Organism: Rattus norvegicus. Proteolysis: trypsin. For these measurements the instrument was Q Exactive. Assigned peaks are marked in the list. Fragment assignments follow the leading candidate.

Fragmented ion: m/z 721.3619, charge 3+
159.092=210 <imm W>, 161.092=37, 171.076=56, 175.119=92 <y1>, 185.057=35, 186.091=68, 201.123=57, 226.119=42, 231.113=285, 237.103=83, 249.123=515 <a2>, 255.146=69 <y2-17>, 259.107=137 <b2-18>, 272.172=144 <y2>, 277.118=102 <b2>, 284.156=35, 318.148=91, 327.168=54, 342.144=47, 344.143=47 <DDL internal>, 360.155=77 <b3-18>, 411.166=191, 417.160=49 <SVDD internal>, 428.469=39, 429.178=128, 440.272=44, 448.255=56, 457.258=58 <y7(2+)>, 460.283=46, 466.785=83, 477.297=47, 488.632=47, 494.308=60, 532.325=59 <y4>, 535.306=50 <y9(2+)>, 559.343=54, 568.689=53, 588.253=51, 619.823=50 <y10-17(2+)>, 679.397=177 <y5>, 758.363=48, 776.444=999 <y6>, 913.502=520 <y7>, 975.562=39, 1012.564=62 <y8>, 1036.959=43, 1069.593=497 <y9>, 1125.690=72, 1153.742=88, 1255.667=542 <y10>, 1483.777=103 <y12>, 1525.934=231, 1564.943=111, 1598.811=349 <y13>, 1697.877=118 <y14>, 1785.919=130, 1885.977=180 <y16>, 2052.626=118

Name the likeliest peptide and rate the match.
EFTSVDDLWGVHPFFIPR
Est. probability: 99%

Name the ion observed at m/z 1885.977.
What appears at m/z 1885.977 is y16, namely the last 16 residues (TSVDDLWGVHPFFIPR), charge 1+.